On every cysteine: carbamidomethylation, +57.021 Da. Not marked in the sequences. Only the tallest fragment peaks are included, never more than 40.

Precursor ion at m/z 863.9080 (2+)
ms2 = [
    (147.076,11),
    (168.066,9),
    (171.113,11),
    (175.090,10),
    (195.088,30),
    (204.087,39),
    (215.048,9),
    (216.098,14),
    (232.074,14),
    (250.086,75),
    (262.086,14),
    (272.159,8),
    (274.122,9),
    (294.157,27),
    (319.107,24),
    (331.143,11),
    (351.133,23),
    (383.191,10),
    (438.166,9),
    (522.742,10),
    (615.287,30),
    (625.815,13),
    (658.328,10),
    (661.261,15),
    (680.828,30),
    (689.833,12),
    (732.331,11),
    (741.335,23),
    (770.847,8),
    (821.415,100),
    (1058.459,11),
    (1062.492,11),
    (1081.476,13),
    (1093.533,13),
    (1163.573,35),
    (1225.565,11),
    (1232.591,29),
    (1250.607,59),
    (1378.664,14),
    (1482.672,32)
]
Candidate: LGTETYRPSSASQCVA
Match confidence: 98%
Modified residues: only the fixed ones; Chemical formula: C71H115N21O27S; Precursor mass error: +1.3 ppm; Explained intensity: 43%; Backbone bonds with an ion: 8 of 15; From protein: Importin subunit beta-1 (Kpnb1, P70168); Location: 99-114; Order not shown by the fragments: L1-G2, E4-T5, P8-A11, C14-A16
Labelled peaks: 171.113 [b(2)+], 216.098 [internal SQ], 272.159 [b(3)+], 331.143 [y(3)-H2O+], 383.191 [b(4)-H2O+], 522.742 [y(10)-H2O++], 680.828 [b(13)-H2O++], 689.833 [b(13)++], 821.415 [b(7)+], 1062.492 [y(10)+], 1163.573 [b(11)+], 1225.565 [y(11)+], 1232.591 [b(12)-H2O+], 1250.607 [b(12)+], 1378.664 [b(13)+]

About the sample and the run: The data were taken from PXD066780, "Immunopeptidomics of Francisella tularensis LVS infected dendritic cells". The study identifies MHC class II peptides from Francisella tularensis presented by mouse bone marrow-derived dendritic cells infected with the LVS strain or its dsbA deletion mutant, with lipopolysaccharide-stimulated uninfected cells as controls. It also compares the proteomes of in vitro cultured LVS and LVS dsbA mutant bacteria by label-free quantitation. Protease: none. The spectra were recorded on Q Exactive.